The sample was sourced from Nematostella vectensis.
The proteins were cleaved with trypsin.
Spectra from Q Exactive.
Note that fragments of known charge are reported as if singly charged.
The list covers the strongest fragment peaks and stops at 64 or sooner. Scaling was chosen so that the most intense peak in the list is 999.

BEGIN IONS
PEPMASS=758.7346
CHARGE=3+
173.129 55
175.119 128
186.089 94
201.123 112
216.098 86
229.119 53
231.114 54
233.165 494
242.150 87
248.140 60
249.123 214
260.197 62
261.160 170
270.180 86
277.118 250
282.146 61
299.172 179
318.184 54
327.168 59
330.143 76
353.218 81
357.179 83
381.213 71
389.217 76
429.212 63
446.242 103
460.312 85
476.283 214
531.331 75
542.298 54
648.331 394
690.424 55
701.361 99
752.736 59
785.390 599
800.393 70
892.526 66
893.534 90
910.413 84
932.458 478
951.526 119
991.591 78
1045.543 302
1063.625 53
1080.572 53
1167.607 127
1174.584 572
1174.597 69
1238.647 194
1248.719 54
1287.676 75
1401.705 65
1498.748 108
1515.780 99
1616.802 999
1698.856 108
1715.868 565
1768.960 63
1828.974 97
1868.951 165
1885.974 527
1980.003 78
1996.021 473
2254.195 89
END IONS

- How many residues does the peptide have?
  20 residues in total.

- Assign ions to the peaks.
  y1 (175.119), y4 (476.283), y6 (648.331), y7 (785.390), y8 (932.458), y9 (1045.543), y10 (1174.584), y11 (1287.676), y12 (1401.705), y12++ (701.361), y14 (1616.802), y15 (1715.868), y16 (1828.974), b2 (261.160), b3 (389.217), b4 (446.242), y14-NH3++ (800.393), y15-NH3 (1698.856), y18-H2O (1996.021), b4-NH3 (429.212), b5-NH3 (542.298), a2 (233.165), p-H2O+++ (752.736), internal VT-CO (173.129), internal QG (186.089), internal VT (201.123), internal TN (216.098), internal LQ (242.150), internal GLV (270.180), internal LQG (299.172), internal TNN (330.143), internal NIE (357.179)

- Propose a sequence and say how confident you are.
  * FLQGLVTNNIELFHGDSTIR, firm